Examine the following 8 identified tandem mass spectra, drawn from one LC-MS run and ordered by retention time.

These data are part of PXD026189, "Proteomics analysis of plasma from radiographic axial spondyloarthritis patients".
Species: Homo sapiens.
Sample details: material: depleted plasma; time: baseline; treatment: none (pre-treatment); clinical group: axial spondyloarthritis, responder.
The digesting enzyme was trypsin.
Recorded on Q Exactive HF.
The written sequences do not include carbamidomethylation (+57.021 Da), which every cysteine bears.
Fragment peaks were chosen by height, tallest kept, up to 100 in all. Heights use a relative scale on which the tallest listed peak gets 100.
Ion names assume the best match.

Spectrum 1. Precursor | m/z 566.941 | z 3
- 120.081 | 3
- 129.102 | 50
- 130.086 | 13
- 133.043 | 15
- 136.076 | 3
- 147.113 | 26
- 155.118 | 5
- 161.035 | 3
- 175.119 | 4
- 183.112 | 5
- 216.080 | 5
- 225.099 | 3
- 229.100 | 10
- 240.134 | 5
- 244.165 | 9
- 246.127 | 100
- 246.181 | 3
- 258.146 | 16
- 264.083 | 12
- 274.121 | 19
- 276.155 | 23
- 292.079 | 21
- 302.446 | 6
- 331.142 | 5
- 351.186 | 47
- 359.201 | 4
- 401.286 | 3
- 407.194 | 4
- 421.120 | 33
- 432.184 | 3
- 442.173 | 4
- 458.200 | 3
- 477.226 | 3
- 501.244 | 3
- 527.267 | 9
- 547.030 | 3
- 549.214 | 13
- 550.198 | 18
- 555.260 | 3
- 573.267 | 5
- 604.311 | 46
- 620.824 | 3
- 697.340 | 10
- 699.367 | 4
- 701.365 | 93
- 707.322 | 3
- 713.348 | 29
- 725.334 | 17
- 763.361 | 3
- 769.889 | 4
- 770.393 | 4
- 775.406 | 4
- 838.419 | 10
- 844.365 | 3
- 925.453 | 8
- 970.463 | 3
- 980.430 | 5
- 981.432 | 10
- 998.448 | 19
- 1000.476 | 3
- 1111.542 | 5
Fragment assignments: 129.10 [y1-H2O], 130.09 [y1-NH3], 133.04 [a1], 147.11 [y1], 225.10 [SH internal], 240.13 [EK-H2O internal], 246.13 [a2], 258.15 [EK internal], 274.12 [b2], 331.14 [b3], 351.19 [y6 2+], 442.17 [b4-H2O], 501.24 [GEKW internal], 555.26 [PPSCI internal], 604.31 [y5], 701.37 [y6], 713.35 [y12 2+], 769.89 [y13 2+], 770.39 [y13 2+ 13C], 838.42 [y7], 844.37 [b7-NH3], 925.45 [y8], 980.43 [b8-H2O], 981.43 [b8-NH3], 998.45 [b8], 1111.54 [y9]
Matches:
1) CLGEKWSHPPSCIK, 99%
PTMs: only the fixed ones; Protein match: Complement factor H (CFH, P08603); Protein's organism: Homo sapiens; Residues whose order the peaks leave open: E4-K5, P10-I13

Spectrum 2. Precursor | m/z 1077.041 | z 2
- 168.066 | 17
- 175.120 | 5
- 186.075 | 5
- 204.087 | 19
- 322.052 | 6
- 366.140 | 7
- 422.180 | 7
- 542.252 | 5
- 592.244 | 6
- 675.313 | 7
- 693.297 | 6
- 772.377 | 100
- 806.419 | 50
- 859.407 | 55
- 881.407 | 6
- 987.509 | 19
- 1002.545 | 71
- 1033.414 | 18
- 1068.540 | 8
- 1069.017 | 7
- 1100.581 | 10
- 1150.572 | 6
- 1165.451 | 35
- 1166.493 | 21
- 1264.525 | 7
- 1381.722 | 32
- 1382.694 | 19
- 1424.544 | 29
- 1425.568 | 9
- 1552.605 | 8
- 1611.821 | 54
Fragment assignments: 175.12 [y1], 422.18 [y3], 542.25 [b5], 675.31 [y6], 772.38 [y7], 806.42 [y16 2+], 859.41 [y8], 881.41 [b9], 987.51 [y9], 1068.54 [p-NH3 2+], 1100.58 [y10], 1381.72 [b14], 1382.69 [y13-H2O], 1611.82 [y16]
Matches:
1) LGNQEPGGQTALKSPPGVCSR, 90%
PTMs: only the fixed ones; Protein match: Alpha-2-antiplasmin (SERPINF2, P08697); Protein's organism: Homo sapiens; Residues whose order the peaks leave open: L1-E5, P6-Q9, T10-A11, P16-V18, C19-S20

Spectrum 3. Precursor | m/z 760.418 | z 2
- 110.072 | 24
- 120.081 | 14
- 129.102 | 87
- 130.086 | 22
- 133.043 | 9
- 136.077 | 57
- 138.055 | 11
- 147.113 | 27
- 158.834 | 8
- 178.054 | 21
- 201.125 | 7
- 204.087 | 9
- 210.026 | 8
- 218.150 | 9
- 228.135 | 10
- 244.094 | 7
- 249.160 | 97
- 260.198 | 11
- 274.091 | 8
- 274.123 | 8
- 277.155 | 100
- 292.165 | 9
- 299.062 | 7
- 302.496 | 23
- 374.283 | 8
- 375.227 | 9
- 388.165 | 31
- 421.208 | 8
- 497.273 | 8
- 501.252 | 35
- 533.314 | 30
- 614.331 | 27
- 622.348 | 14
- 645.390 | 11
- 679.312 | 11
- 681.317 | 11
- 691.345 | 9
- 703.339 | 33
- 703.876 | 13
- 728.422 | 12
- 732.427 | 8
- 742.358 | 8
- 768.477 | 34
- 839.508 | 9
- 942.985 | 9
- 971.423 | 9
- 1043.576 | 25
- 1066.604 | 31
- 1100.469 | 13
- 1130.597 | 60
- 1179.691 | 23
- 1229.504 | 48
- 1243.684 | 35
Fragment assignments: 129.10 [y1-H2O], 130.09 [y1-NH3], 136.08 [imm. Y], 147.11 [y1], 201.13 [y2-NH3], 218.15 [y2], 249.16 [a2], 277.16 [b2], 421.21 [YISG internal], 622.35 [y12 2+], 681.32 [b6], 703.88 [y13 2+], 728.42 [p-CH4SO 2+], 768.48 [y7], 839.51 [y8], 1043.58 [y10], 1066.60 [y11-CH4SO], 1130.60 [y11], 1179.69 [y12-CH4SO], 1243.68 [y12]
Matches:
1) IYISGM[+15.9949]APRPSLAK, 99%
PTMs: oxidation on M6; Protein match: Vitronectin (VTN, P04004); Protein's organism: Homo sapiens; Residues whose order the peaks leave open: G5-M6, P8-L12

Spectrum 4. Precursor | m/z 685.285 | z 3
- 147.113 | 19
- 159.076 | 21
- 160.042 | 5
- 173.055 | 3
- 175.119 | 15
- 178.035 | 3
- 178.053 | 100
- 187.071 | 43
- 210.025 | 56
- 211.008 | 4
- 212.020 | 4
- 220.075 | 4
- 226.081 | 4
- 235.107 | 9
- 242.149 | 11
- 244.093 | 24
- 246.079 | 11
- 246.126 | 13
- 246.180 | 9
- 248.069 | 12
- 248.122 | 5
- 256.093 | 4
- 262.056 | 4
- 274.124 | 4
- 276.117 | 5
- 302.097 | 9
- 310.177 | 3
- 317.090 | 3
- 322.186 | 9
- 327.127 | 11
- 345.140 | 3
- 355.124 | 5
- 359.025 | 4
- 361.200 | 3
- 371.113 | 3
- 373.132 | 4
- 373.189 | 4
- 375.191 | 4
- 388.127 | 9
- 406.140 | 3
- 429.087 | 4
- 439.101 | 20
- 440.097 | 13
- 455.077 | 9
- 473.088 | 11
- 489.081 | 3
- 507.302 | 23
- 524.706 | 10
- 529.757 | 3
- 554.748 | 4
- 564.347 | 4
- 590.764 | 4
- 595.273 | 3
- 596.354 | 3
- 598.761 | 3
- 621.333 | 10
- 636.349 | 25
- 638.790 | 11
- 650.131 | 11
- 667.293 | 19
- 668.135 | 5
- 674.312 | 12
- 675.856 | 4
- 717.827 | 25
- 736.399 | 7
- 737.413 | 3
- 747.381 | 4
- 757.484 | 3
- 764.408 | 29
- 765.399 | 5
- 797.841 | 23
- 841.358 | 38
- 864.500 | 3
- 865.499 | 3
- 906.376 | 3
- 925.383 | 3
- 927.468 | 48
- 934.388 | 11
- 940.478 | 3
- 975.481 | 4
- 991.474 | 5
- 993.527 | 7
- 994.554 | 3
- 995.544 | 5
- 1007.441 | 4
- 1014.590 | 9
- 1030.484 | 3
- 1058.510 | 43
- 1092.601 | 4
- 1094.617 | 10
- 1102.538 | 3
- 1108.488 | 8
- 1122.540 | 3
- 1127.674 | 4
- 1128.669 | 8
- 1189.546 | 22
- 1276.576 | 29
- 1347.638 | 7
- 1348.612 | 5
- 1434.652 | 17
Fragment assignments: 159.08 [a2], 173.06 [DG internal], 175.12 [y1], 187.07 [b2], 220.08 [SC-CO internal], 226.08 [b3-H2O], 244.09 [b3], 248.07 [SC internal], 302.10 [DGE internal], 322.19 [y2], 345.14 [a4], 355.12 [b4-H2O], 373.13 [b4], 406.14 [SCSA internal], 507.30 [y4], 529.76 [y8 2+], 595.27 [y9 2+], 636.35 [y5], 638.79 [y10 2+], 674.31 [y11 2+], 717.83 [y12 2+], 747.38 [y6-NH3], 764.41 [y6], 797.84 [y13 2+], 841.36 [y14 2+], 925.38 [y16-H2O 2+], 927.47 [y7], 934.39 [y16 2+], 1058.51 [y8], 1189.55 [y9], 1276.58 [y10], 1434.65 [y12]
Matches:
1) ADGESCSASMMYQEGKFR, 99%
PTMs: only the fixed ones; Protein match: Antithrombin-III (SERPINC1, P01008); Protein's organism: Homo sapiens; Residues whose order the peaks leave open: A1-D2, G15-K16

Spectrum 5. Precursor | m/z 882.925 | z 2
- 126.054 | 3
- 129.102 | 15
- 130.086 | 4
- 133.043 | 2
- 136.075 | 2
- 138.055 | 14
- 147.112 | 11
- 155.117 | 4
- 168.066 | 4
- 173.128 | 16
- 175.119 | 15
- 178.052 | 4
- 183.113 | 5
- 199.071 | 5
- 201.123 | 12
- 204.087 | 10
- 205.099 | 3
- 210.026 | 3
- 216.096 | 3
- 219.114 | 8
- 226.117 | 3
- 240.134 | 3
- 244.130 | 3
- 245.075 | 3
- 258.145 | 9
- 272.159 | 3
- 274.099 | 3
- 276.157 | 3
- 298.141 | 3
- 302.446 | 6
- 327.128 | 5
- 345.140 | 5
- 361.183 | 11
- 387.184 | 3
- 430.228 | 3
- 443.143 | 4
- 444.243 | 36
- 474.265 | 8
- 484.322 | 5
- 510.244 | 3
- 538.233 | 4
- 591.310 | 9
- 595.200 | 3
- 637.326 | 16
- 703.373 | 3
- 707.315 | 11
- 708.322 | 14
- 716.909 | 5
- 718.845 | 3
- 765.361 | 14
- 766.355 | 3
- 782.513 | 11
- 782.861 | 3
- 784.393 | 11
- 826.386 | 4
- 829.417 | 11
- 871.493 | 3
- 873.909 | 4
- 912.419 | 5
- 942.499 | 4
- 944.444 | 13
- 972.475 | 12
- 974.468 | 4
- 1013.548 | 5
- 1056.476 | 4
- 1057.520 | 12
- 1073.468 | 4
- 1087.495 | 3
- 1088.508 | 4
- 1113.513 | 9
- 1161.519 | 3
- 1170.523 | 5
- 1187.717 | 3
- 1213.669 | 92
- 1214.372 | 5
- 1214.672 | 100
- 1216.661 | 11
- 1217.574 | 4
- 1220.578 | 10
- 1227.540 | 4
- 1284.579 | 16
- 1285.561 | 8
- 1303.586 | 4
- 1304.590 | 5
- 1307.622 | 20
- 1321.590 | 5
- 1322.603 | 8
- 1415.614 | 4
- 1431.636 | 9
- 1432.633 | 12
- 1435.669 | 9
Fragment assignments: 129.10 [y1-H2O], 130.09 [y1-NH3], 136.08 [imm. Y], 147.11 [y1], 173.13 [a2], 183.11 [b2-H2O], 201.12 [b2], 216.10 [GAS internal], 258.15 [y2-H2O], 276.16 [y2], 298.14 [PAE internal], 345.14 [SEGA internal], 387.18 [b4], 444.24 [y4], 591.31 [y5], 708.32 [b7], 782.86 [y14 2+], 826.39 [y15 2+], 829.42 [y7], 873.91 [p-H2O 2+], 944.44 [y8], 1057.52 [y9], 1073.47 [b10], 1220.58 [y10], 1303.59 [b12-H2O], 1304.59 [b12-H2O 13C], 1307.62 [y11], 1321.59 [b12], 1435.67 [y13]
Matches:
1) LSEGASYLDHTFPAEK, 99%
PTMs: none; Protein match: Coagulation factor V (F5, P12259); Protein's organism: Homo sapiens; Residues whose order the peaks leave open: P13-A14

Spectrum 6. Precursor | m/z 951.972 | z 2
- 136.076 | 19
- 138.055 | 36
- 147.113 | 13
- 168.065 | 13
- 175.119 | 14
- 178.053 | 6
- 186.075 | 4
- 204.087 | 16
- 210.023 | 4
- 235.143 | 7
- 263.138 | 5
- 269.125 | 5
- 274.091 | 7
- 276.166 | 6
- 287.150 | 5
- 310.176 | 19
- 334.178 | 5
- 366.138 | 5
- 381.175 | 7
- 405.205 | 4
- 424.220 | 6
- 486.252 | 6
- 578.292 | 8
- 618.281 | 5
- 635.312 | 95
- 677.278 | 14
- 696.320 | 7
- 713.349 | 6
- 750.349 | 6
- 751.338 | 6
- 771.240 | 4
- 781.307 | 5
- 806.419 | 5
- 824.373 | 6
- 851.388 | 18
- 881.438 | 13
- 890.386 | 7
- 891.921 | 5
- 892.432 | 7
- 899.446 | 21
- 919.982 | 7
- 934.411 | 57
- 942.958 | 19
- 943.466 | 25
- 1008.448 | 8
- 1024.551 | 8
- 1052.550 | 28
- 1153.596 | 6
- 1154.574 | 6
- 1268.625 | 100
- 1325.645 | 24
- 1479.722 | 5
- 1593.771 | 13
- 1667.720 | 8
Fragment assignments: 136.08 [imm. Y], 147.11 [y1], 269.13 [PGN internal], 287.15 [b2-NH3], 310.18 [y2], 424.22 [y3], 578.29 [y5], 635.31 [y6], 806.42 [b8], 851.39 [y8], 942.96 [p-H2O 2+], 943.47 [p-H2O 2+ 13C], 1024.55 [a10], 1052.55 [b10], 1153.60 [b11], 1268.63 [b12], 1325.65 [b13], 1479.72 [b15], 1593.77 [b16]
Matches:
1) FRLTGSSGFVTDGPGNYK, 90%
PTMs: none; Protein match: Attractin (ATRN, O75882); Protein's organism: Homo sapiens; Residues whose order the peaks leave open: F1-G8, F9-V10, P14-G15

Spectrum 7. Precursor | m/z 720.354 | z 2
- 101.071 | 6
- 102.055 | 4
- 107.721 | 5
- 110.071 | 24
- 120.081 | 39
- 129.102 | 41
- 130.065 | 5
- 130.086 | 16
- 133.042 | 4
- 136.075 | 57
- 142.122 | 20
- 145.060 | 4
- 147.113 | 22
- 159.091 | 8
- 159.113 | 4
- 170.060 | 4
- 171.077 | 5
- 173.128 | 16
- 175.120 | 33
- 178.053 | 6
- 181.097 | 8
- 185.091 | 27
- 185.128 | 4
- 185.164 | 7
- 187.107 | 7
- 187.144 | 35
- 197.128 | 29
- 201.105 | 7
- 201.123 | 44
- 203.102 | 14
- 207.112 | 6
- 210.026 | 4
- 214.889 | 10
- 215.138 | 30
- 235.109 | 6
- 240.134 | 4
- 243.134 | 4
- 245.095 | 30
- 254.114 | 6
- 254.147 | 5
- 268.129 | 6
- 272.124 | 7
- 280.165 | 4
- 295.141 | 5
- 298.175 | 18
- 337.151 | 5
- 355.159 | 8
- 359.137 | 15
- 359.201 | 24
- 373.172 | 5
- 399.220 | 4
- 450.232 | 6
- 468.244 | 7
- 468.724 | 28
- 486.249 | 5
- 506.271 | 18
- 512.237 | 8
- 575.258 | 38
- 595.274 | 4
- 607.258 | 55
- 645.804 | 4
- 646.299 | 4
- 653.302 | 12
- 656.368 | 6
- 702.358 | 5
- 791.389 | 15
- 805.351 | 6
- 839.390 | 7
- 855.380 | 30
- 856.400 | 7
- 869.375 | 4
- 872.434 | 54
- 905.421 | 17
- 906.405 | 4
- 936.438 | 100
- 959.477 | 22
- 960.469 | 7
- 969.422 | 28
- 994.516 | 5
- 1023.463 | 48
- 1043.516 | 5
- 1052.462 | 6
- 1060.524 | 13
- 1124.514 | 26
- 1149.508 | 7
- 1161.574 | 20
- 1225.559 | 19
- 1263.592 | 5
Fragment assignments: 120.08 [imm. F], 159.09 [imm. W], 175.12 [y1], 187.14 [a2], 197.13 [b2-H2O], 215.14 [b2], 298.18 [b3-H2O], 359.20 [y3], 399.22 [b4-H2O], 468.72 [y7 2+], 486.25 [b5-H2O], 506.27 [y4], 512.24 [y8 2+], 653.30 [y5], 839.39 [y6], 872.43 [y7-CH4SO], 936.44 [y7], 1023.46 [y8], 1124.51 [y9], 1225.56 [y10]
Matches:
1) ITTTSPWM[+15.9949]FPSR, 99%
PTMs: oxidation on M8; Protein match: Phosphatidylcholine-sterol acyltransferase (LCAT, P04180); Protein's organism: Homo sapiens; Residues whose order the peaks leave open: I1-T2, P10-S11

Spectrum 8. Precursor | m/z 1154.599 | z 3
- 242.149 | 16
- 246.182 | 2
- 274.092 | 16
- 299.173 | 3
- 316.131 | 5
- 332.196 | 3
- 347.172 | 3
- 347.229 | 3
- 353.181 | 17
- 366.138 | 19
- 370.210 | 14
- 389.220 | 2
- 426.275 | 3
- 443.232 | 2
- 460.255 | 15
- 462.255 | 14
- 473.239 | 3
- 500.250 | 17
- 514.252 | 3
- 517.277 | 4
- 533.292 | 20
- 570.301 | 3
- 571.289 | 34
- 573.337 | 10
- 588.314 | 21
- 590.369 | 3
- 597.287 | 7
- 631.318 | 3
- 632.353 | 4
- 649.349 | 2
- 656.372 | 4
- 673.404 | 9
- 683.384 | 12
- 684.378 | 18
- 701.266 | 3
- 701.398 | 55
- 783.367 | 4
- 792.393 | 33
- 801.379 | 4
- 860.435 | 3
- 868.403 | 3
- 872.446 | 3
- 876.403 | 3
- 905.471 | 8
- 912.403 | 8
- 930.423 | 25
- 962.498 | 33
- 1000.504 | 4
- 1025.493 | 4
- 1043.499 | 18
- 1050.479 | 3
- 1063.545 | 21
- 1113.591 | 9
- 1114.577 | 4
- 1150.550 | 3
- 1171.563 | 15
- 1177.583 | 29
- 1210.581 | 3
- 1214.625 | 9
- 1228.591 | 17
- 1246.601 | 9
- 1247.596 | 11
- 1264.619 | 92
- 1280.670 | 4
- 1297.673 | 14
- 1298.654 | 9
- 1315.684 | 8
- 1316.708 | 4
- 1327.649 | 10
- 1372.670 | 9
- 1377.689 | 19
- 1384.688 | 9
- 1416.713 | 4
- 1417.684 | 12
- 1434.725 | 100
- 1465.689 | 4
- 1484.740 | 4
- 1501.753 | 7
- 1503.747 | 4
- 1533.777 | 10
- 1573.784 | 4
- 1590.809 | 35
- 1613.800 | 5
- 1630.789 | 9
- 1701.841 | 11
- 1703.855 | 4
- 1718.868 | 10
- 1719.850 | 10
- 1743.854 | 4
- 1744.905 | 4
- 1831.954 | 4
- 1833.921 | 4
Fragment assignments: 242.15 [b2], 246.18 [y2], 299.17 [IQG internal], 316.13 [WE internal], 332.20 [FAL internal], 347.17 [QFA internal], 347.23 [y3], 353.18 [b3-NH3], 370.21 [b3], 389.22 [LQF internal], 460.26 [LQFA internal], 462.26 [y4], 473.24 [y9-NH3 2+], 500.25 [b4-NH3], 514.25 [PDSLT internal], 517.28 [b4], 533.29 [y5], 570.30 [b5-H2O], 571.29 [b5-NH3], 588.31 [b5], 632.35 [y6], 673.40 [a6], 683.38 [b6-H2O], 684.38 [b6-NH3], 701.40 [b6], 792.39 [y7], 905.47 [y8], 962.50 [y9], 1000.50 [b9], 1063.55 [y10], 1113.59 [b10], 1177.58 [y11], 1214.63 [b11], 1246.60 [y12-H2O], 1247.60 [y12-NH3], 1264.62 [y12], 1297.67 [b12-H2O], 1298.65 [b12-NH3], 1315.68 [b12], 1372.67 [y26-NH3 2+], 1377.69 [y13], 1416.71 [y14-H2O], 1417.68 [y14-NH3], 1434.73 [y14], 1484.74 [b13-NH3], 1501.75 [b13], 1533.78 [y15], 1573.78 [y16-NH3], 1590.81 [y16], 1613.80 [b14-NH3], 1630.79 [b14], 1701.84 [y17-NH3], 1718.87 [y17], 1831.95 [y18]
Matches:
1) QLQFALPDSLTTWEIQGVGISNTGICVADTVK, 90%
PTMs: only the fixed ones; Protein match: Complement C5 (C5, P01031); Protein's organism: Homo sapiens; Residues whose order the peaks leave open: Q1-L2, P7-S9, V31-K32